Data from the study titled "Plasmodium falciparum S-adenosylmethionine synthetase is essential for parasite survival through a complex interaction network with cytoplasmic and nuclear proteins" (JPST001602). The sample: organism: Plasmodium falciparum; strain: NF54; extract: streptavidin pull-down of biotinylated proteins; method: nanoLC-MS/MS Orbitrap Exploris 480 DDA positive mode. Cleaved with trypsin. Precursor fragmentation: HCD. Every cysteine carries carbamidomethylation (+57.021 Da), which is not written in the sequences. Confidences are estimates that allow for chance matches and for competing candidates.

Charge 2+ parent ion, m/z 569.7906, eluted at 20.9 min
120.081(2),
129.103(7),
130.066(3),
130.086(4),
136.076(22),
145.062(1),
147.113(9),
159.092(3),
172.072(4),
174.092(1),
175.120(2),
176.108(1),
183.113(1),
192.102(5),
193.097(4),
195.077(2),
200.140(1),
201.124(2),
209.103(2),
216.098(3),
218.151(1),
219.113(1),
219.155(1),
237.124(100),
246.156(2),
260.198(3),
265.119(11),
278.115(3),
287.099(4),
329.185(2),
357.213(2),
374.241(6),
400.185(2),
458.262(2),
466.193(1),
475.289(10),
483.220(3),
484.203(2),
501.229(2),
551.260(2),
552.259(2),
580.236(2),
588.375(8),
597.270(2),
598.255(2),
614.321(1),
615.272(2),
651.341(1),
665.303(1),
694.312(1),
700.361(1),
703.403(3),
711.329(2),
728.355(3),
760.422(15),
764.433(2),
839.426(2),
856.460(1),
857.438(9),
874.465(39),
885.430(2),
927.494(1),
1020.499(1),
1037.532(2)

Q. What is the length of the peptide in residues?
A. Peptide length = 10 residues.

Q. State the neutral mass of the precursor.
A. Result 1137.567 Da; calc: (m/z − 1.00728) × 2.

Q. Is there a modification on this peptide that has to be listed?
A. No modification to report.

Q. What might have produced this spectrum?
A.
#1 TYNGDITNIK (confidence 0.99)

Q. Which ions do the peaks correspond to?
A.
147.113	y1
260.198	y2
374.241	y3
475.289	y4
588.375	y5
703.403	y6
760.422	y7
874.465	y8
1037.532	y9
265.119	b2
129.103	y1-H2O
130.086	y1-NH3
357.213	y3-NH3
458.262	y4-NH3
856.460	y8-H2O
857.438	y8-NH3
1020.499	y9-NH3
237.124	a2
172.072	NG internal
216.098	TN internal
278.115	YN internal
287.099	NGD internal
329.185	ITN internal
400.185	NGDI internal
136.076	Y immonium

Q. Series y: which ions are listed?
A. y1, y2, y3, y4, y5, y6, y7, y8 and y9.